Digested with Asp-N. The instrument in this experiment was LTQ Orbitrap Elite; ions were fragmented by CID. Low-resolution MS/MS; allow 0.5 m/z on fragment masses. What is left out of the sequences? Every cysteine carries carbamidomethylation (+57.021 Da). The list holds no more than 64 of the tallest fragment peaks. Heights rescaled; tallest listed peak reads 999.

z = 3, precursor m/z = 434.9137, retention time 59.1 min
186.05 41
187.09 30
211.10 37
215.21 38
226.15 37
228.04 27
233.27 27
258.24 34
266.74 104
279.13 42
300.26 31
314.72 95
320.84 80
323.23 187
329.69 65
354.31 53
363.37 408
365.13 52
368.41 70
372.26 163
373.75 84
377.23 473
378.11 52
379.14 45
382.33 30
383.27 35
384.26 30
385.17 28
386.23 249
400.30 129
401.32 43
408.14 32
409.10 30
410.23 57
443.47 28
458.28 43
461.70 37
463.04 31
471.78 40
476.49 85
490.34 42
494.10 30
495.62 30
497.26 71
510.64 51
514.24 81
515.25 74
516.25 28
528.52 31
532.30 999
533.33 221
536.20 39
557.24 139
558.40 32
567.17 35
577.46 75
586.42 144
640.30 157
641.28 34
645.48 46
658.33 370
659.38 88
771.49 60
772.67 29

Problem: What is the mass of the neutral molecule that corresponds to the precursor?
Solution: The neutral mass is 1301.719 Da, from (m/z − 1.00728) × 3.

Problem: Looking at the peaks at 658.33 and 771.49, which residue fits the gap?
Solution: The gap equals 113.16 and corresponds to leucine or isoleucine (L/I), which has a residue mass of 113.08.

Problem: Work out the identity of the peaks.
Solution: 532.30 -> y5 | 266.74 -> y5(2+) | 323.23 -> y6(2+) | 373.75 -> y7(2+) | 557.24 -> b5 | 658.33 -> b6 | 329.69 -> b6(2+) | 771.49 -> b7 | 386.23 -> b7(2+) | 471.78 -> b9(2+) | 586.42 -> b11(2+) | 514.24 -> y5-H2O | 226.15 -> b2-H2O | 410.23 -> b4-H2O | 640.30 -> b6-H2O | 320.84 -> b6-H2O(2+) | 377.23 -> b7-H2O(2+) | 400.30 -> y4-H2O or a4 | 533.33 -> y5 M+1 | 558.40 -> b5 M+1 | 659.38 -> b6 M+1 | 772.67 -> b7 M+1

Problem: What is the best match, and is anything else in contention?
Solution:
#1 DKAIETLNGKTL: confident, 99%

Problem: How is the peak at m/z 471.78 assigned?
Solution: At m/z 471.78 the ion is b9(2+), which denotes the first 9 residues (DKAIETLNG), charge 2+.

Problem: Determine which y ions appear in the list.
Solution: y5, y6 and y7.

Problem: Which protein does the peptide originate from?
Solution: Single-stranded TG1-3 DNA-binding protein (tcg1, Q9HEQ9), residues 104 to 115.

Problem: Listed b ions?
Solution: b5, b6, b7, b9 and b11.